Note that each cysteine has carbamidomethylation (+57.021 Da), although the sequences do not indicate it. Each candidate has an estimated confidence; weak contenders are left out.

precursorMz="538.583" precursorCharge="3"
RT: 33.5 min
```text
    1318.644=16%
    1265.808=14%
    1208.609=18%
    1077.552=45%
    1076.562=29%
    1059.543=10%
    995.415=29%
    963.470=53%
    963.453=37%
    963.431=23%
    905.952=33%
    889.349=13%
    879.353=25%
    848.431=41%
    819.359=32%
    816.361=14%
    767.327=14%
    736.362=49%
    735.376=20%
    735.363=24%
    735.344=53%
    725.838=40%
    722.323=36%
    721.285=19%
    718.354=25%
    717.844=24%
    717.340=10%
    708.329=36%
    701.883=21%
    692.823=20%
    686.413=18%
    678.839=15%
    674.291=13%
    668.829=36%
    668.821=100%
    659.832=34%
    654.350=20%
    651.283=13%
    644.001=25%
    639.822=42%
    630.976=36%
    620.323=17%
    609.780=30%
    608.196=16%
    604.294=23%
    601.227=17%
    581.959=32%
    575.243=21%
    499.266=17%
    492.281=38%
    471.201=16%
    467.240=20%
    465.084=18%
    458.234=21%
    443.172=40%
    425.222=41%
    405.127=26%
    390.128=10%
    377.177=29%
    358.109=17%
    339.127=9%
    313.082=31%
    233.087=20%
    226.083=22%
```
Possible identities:
1) YNEMLDIDETDKK (confidence 0.99)
Modifications: none
Theoretical neutral mass: 1612.7291 Da
Cleavages seen: 8 of 12
Neutral mass: 1612.727 Da
Peak labels:
- 668.821: y11^2
- 963.470: y8
- 735.344: y6
- 848.431: y7
- 725.838: y12^2
- 1076.562: y9
- 604.294: y10^2
- 620.323: y5
- 1318.644: y11-H2O
- 651.283: b5
- 390.128: b3-NH3
- 717.340: y6-H2O

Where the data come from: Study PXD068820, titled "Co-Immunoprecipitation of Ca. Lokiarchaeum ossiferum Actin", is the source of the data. Sampled organism(s): Candidatus Lokiarchaeum ossiferum. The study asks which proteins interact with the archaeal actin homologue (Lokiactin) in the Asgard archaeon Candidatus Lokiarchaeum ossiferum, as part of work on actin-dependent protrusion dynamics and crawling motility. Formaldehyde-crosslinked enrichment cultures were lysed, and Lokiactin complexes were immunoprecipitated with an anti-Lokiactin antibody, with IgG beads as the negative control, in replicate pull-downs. Conditions of this sample: material: formaldehyde-crosslinked cell lysate; treatment: anti-Lokiactin antibody pull-down; extract: immunoprecipitation, on-bead digest. The sample was digested using trypsin. Acquired on timsTOF HT.